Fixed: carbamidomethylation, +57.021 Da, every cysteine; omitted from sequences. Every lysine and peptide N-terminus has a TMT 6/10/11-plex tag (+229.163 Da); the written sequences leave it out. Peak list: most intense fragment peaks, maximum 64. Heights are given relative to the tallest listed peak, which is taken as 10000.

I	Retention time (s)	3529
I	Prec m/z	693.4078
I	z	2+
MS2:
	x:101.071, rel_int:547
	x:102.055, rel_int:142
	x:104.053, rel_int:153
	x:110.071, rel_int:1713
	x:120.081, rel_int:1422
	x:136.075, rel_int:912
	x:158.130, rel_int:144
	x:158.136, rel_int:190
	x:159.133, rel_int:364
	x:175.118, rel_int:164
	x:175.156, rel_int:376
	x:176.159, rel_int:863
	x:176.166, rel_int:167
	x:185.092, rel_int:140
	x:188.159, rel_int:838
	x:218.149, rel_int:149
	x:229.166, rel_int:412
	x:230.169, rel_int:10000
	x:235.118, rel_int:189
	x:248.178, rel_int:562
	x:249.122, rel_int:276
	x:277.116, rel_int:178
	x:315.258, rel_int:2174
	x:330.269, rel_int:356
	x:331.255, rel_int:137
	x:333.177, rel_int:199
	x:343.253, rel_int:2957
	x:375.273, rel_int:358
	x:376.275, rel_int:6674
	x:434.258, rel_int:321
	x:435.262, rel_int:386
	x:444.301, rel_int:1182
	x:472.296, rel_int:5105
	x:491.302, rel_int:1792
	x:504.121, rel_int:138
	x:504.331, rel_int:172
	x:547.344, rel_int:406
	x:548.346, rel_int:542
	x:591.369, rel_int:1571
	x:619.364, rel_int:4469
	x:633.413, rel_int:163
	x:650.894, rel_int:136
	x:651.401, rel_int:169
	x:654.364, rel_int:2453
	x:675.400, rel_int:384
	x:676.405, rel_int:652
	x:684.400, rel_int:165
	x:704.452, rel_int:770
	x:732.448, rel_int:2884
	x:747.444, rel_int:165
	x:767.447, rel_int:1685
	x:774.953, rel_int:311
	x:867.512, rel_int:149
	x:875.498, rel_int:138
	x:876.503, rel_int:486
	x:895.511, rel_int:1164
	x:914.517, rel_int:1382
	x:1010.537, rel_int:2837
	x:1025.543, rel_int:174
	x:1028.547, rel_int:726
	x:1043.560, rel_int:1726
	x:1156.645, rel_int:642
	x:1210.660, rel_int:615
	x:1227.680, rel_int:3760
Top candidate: LEFLYDK
Probability: 0.99
Modifications: only the fixed ones; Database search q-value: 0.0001; Protein: Protein transport protein Sec31A (SEC31A, O94979); Residues: 1150-1156; Neutral mass: 1384.801 Da
Fragment assignments: 376.275 (y(1)), 491.302 (y(2)), 654.364 (y(3)), 767.447 (y(4)), 914.517 (y(5)), 1043.560 (y(6)), 343.253 (b(1)), 472.296 (b(2)), 619.364 (b(3)), 732.448 (b(4)), 895.511 (b(5)), 1010.537 (b(6)), 1025.543 (y(6)-H2O), 315.258 (a(1)), 444.301 (a(2)), 591.369 (a(3)), 704.452 (a(4)), 867.512 (a(5)), 684.400 (precursor-H2O²⁺), 249.122 (int(EF-CO)), 277.116 (int(EF)), 102.055 (imm. E), 120.081 (imm. F), 136.075 (imm. Y), 230.169 (intact tag)

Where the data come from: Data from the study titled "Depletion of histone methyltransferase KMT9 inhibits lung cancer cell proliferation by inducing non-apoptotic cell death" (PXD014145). Organism of origin: Homo sapiens. The study asks what the histone methyltransferase KMT9 does in lung cancer cells. A549 lung adenocarcinoma cells were transfected with control siRNA or siRNA against KMT9alpha (4 replicates each), and proteomes were compared by TMT multiplexing alongside RNA-Seq and functional assays. Sample conditions: strain: A549; material: cells; time: 3 days after transfection; medium: DMEM with 10% fetal calf serum; mixed conditions: siControl and siKMT9alpha knock-down, 4 replicates each. Proteins were subjected to digestion with trypsin. Acquisition: HCD on Q Exactive.